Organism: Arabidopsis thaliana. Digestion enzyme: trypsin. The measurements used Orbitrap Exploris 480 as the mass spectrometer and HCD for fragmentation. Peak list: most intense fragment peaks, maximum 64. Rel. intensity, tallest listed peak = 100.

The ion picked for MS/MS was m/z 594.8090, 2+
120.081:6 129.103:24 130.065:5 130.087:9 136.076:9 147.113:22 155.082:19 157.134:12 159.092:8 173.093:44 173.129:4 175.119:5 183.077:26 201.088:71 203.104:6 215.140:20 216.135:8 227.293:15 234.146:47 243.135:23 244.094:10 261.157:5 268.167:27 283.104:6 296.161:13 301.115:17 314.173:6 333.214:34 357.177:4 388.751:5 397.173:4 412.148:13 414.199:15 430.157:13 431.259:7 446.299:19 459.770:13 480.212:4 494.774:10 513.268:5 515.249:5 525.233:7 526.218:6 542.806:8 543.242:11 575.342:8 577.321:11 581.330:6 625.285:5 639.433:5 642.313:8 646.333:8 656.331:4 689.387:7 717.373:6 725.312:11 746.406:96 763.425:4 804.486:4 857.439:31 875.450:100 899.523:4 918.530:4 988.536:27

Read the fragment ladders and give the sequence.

The precursor appears at m/z 594.8090 with charge 2+; its neutral mass is 1187.603 Da.

y ions in order from the C-terminus, measured from water plus a proton (19.018):
y1 147.113: +128.095 = K
y2 234.146: +87.033 = S
y3 333.214: +99.068 = V
y4 446.299: +113.085 = L/I
y5 575.342: +129.043 = E
y6 689.387: +114.045 = N
y7 746.406: +57.019 = G
y8 875.450: +129.044 = E
y9 988.536: +113.086 = L/I
Subtract the last y ion from the whole peptide (MH+): 200.07 = perhaps A + E (order unknown)

Reading the b ions from the N-terminus, with a proton (1.007) as the start:
b2 201.088: +200.081 = perhaps A + E (order unknown)
b3 314.173: +113.085 = L/I

Sequence with mass gaps: <gap 200.081>LEGNELVSK. Any L could be I.

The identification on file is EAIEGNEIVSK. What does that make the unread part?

EA weighs 200.080, for the gap of 200.081.
Calculated mass 1187.603 Da; observed 1187.603 Da.

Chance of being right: 99%
Fragment matches: y1-H2O = 129.103, y1-NH3 = 130.087, y1 = 147.113, a2 = 173.093, b2-H2O = 183.077, b2 = 201.088, int(IE-CO) = 215.140, y2-H2O = 216.135, y2 = 234.146, int(IE) = 243.135, int(NE) = 244.094, int(EGN-H2O) = 283.104, b3-H2O = 296.161, int(EGN) = 301.115, b3 = 314.173, y3 = 333.214, int(NEI) = 357.177, int(IEGN) = 414.199, int(EGNE) = 430.157, y4 = 446.299, y9++ = 494.774, y5 = 575.342, y6 = 689.387, b7-H2O = 725.312, y7 = 746.406, y8-H2O = 857.439, y8 = 875.450, y9 = 988.536